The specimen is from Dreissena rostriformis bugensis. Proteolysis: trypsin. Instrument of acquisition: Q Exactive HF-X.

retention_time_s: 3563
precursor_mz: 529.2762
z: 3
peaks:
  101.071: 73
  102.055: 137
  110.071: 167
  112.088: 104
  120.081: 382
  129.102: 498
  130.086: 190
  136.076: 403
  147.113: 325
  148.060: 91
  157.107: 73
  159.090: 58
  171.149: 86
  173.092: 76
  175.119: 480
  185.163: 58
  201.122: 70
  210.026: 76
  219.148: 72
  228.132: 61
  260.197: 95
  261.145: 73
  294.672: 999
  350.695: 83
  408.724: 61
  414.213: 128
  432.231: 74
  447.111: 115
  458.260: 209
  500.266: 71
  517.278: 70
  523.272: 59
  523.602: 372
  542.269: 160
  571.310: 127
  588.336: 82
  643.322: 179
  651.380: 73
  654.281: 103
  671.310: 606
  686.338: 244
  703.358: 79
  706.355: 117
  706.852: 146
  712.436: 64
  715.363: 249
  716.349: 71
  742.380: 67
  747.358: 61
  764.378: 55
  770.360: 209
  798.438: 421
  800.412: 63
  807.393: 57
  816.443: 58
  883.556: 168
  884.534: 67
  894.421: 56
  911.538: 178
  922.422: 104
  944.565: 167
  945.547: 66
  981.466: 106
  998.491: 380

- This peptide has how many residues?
  Peptide length = 12 residues.

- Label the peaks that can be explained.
  101.071: Imm-Q; 102.055: Imm-E; 112.088: Imm-R-NH3; 157.107: y1-H2O; 159.090: Imm-W; 175.119: y1; 294.672: y4²⁺; 408.724: y6²⁺; 414.213: b3; 458.260: y7²⁺; 500.266: y3-NH3; 523.272: precursor-H2O³⁺; 523.602: precursor-NH3³⁺; 542.269: b4; 571.310: y4-NH3; 588.336: y4; 654.281: b5-NH3; 671.310: b5; 686.338: y5-NH3; 703.358: y5; 706.355: b11²⁺; 706.852: y11-NH3²⁺; 715.363: y11²⁺; 798.438: y6-H2O; 816.443: y6; 981.466: b8-NH3; 998.491: b8

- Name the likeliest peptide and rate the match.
  RQEQEVLDAWRR, 0.99

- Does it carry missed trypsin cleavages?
  After R1 and R11; 2 in total.

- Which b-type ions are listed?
  b3, b4, b5, b8 and b11.

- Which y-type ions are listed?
  y1, y4, y5, y6, y7 and y11.